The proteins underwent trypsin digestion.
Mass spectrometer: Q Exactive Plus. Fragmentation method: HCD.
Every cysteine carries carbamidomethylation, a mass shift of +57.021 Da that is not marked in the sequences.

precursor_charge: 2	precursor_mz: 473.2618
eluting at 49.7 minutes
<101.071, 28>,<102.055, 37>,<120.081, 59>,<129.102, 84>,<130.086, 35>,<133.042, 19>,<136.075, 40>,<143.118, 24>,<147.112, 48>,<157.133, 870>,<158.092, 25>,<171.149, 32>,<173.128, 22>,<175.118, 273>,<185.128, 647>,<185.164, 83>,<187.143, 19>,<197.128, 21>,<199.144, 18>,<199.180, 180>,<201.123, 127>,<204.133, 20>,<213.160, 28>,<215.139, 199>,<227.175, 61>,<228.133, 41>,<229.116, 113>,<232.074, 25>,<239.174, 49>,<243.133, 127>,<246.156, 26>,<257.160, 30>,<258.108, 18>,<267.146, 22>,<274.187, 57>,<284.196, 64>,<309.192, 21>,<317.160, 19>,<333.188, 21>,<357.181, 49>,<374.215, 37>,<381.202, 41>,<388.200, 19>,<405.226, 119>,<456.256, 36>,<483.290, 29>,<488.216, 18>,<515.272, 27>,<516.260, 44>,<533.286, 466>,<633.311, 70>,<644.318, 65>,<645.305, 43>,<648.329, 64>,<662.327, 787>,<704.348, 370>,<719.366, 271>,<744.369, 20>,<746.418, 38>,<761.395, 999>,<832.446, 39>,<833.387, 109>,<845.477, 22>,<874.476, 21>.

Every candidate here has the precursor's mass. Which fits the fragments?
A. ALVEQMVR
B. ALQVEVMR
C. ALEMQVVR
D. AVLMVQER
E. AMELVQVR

Answer A: ALVEQMVR. Matched b and y ions stand at 11 for A, 6 for B, 6 for C, 4 for D and 3 for E.

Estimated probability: 99%
Identified fragments:
761.40: y6
157.13: a2
662.33: y5
185.13: b2
533.29: y4
175.12: y1
201.12: internal VE-CO
405.23: y3
229.12: internal VE
185.16: internal LV-CO
644.32: y5-H2O
284.20: b3
274.19: y2
516.26: y4-NH3
645.31: y5-NH3
381.20: y6^2
102.06: immonium E
257.16: y2-NH3
213.16: internal LV
101.07: immonium Q
515.27: y4-H2O
158.09: y1-NH3
267.15: y4^2
874.48: y7
744.37: y6-NH3
388.20: y3-NH3
258.11: internal EQ
488.22: internal VEQM